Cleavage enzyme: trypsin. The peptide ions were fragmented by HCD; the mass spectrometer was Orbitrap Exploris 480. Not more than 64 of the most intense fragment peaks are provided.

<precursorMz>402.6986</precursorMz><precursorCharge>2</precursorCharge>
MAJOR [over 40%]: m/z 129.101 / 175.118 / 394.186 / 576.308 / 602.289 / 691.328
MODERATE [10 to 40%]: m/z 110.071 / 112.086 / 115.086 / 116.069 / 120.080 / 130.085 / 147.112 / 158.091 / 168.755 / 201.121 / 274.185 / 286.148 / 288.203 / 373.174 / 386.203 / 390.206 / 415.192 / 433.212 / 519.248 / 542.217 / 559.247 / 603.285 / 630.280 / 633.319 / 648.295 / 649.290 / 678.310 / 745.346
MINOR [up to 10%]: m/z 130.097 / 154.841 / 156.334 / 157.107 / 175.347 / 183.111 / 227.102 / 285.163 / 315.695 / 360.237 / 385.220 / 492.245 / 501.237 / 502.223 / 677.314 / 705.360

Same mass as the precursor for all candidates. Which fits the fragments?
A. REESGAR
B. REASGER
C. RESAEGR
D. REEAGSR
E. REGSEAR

Answer: A (REESGAR).

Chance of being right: 99%
Labelled peaks:
175.12 → y1
390.21 → y4
519.25 → y5
648.30 → y6
286.15 → b2
415.19 → b3
502.22 → b4
559.25 → b5
630.28 → b6
157.11 → y1-H2O
158.09 → y1-NH3
285.16 → y3-H2O
373.17 → y4-NH3
501.24 → y5-H2O
542.22 → b5-NH3
602.29 → a6
394.19 → prec-NH3 2+
112.09 → imm. R-NH3